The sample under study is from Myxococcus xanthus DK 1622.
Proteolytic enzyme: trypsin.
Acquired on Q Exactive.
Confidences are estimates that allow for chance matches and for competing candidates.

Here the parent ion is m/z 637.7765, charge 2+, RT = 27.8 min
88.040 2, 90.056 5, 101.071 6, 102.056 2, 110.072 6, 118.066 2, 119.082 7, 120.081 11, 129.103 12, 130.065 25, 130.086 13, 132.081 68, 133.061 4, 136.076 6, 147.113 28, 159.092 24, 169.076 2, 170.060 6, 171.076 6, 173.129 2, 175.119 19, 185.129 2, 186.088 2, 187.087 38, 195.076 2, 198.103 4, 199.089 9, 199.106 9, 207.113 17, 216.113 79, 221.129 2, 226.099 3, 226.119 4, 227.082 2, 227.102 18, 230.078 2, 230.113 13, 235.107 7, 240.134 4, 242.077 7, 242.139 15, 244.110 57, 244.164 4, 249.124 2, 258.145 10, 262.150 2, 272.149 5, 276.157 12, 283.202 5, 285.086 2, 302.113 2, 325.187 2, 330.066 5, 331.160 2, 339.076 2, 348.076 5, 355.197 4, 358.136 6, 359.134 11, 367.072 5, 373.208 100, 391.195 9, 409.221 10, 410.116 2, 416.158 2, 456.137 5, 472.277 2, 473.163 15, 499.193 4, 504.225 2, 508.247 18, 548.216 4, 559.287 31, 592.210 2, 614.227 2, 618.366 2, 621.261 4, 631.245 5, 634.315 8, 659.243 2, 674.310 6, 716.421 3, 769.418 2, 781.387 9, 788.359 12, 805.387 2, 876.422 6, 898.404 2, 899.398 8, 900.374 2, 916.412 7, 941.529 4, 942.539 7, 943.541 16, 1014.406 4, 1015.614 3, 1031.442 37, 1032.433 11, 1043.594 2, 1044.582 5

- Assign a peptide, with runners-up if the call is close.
  1) GWDQNDWPEK - very high, 99%

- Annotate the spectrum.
  y(3) at 373.208, a(2) at 216.113, b(2) at 244.110, y(8) at 1031.442, y(4) at 559.287, y(1) at 147.113, imm W at 159.092, internal PE at 227.102, internal DQND at 473.163, y(1)-17 at 130.086, y(1)-18 at 129.103, y(6) at 788.359, y(2) at 276.157, b(3) at 359.134, y(2)-18 at 258.145, internal PE-28 at 199.106, y(7)-17 at 899.398, y(7) at 916.412, internal DQN at 358.136, imm Q at 101.071, y(5) at 674.310, y(3)-18 at 355.197, y(8)-17 at 1014.406, b(2)-18 at 226.099, internal ND at 230.078, internal WD at 302.113, internal NDW at 416.158, imm E at 102.056, imm D at 88.040, y(7)-18 at 898.404